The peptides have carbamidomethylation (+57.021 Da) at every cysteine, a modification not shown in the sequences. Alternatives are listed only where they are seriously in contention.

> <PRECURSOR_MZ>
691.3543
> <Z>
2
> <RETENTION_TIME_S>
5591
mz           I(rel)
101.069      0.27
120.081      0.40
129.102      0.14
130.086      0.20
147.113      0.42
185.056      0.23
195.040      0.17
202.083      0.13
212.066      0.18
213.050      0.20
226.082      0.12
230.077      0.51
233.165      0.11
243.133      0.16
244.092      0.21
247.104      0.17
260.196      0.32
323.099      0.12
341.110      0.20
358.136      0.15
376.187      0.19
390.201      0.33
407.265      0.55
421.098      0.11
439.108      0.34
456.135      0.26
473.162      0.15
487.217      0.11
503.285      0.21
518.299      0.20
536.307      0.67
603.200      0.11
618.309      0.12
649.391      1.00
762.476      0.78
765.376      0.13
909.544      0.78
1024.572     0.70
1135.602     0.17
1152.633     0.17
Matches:
1. DNQDFIIEFLK	99%
Calculated mass: 1380.6925 Da | Backbone bonds with an ion: 9 of 10 | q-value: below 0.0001 | From protein: Uncharacterized protein (SMACR_05207, A0A8S8ZTU8) | Location: 230-240 | Order not shown by the fragments: D1-N2
Ion assignments: 649.391 -> y5; 909.544 -> y7; 762.476 -> y6; 1024.572 -> y8; 536.307 -> y4; 407.265 -> y3; 230.077 -> b2; 147.113 -> y1; 120.081 -> immonium F; 390.201 -> internal IEF; 260.196 -> y2; 456.135 -> b4-NH3; 244.092 -> internal QD; 503.285 -> internal FIIE; 341.110 -> b3-NH3; 518.299 -> y4-H2O; 213.050 -> b2-NH3; 130.086 -> y1-NH3; 376.187 -> internal DFI; 212.066 -> b2-H2O; 1152.633 -> y9; 1135.602 -> y9-NH3; 243.133 -> internal IE; 358.136 -> b3; 473.162 -> b4; 129.102 -> y1-H2O; 202.083 -> a2; 603.200 -> b5-NH3

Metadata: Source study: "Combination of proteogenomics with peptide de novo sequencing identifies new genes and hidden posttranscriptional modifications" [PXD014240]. Source organism: Sordaria macrospora. Sample details: strain: R19027 (wild type); genotype: wild type; genome: PRJNA391581; material: mycelium; time: 7 days; medium: BMM liquid medium; method: trypsin digestion, pH 8. The sample was digested using trypsin.